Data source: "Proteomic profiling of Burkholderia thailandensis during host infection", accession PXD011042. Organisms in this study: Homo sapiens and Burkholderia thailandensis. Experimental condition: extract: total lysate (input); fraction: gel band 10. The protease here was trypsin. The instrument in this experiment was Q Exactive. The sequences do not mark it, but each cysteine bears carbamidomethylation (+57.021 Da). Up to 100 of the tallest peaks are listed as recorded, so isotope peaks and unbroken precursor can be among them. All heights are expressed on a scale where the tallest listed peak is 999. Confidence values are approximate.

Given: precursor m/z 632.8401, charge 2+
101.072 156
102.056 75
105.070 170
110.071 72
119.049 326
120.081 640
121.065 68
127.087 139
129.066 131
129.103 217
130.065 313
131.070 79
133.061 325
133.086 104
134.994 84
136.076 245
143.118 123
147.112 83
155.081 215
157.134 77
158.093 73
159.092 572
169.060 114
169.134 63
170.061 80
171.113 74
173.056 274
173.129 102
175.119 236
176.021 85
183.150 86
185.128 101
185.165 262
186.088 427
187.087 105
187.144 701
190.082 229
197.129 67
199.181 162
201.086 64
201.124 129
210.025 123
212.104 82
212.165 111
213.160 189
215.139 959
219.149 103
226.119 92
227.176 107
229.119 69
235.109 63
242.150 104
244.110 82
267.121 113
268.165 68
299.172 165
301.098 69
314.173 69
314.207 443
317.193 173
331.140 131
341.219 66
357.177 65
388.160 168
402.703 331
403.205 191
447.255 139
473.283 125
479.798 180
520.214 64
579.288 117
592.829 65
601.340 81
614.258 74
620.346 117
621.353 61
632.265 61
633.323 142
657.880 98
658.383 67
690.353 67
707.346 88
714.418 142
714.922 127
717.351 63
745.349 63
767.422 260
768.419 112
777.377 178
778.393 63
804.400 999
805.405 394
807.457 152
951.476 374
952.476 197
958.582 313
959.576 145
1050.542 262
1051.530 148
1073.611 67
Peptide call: TLVFPQFDAAR
How sure: secure, 99%
PTMs: none
Molecular formula: C59H89N15O16
Explained intensity: 37%
Backbone bonds with an ion: 7 of 10
Order not fixed by the main ion series: T1-L2, F7-D8
Interpreted peaks: 175.119 y1 +R, 317.193 y3 +AA, 579.288 y5 +FD, 707.346 y6 +Q, 804.400 y7 +P, 402.703 y7²⁺, 951.476 y8 +F, 1050.542 y9 +V, 215.139 b2 +TL, 314.207 b3 +V, 158.093 y1-NH3, 197.129 b2-H2O, 187.144 a2, 101.072 imm(Q), 120.081 imm(F), 403.205 y7²⁺ 13C, 805.405 y7 13C, 952.476 y8 13C